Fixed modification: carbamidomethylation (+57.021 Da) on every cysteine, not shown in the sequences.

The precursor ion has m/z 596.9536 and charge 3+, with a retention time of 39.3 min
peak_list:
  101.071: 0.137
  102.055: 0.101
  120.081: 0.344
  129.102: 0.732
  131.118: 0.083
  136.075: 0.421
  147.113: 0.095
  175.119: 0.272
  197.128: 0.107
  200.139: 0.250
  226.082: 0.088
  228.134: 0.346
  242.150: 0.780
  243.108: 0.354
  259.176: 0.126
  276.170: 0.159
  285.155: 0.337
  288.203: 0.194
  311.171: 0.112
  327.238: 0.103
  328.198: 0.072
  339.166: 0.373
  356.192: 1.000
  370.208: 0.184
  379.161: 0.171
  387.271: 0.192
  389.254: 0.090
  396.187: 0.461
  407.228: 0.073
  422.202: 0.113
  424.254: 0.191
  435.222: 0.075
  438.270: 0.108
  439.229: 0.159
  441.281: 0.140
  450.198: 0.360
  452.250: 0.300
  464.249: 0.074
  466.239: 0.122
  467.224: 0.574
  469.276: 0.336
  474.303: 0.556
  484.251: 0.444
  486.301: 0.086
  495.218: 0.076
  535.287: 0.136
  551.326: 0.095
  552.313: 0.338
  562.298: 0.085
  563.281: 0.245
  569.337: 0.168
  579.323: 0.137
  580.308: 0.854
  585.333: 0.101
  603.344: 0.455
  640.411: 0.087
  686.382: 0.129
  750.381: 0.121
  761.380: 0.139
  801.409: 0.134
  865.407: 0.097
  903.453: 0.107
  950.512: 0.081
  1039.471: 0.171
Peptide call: FKLQEDYDM(+15.99)ESVLR, 99%
Mods: oxidation on M9 | Matched intensity: 25% | Backbone bonds with an ion: 10 of 13 | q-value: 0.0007 | Source protein: Serpin B9 (SERPINB9, P50453) | Taxon: Homo sapiens | Measured neutral mass: 1787.839 Da | Order not shown by the fragments: F1-K2, Q4-D6
Fragment assignments:
mz,ion
175.119,y1 +R
288.203,y2 +L
387.271,y3 +V
474.303,y4 +S
603.344,y5 +E
750.381,y6 +M(+15.99)
865.407,y7 +D
276.170,b2 +FK
389.254,b3 +L
761.380,b6 +QED
1039.471,b8 +YD
585.333,y5-H2O
686.382,y6-CH4SO
801.409,y7-CH4SO
101.071,imm Q
102.055,imm E
120.081,imm F
136.075,imm Y

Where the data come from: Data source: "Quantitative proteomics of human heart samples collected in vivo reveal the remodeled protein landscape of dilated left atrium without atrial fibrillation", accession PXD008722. organism=Homo sapiens. Recorded for this sample: material: right atrium biopsy; clinical group: mitral valve regurgitation; fraction: 2. Protein digestion was performed with trypsin. Fragment spectra were generated by HCD and measured on Q Exactive.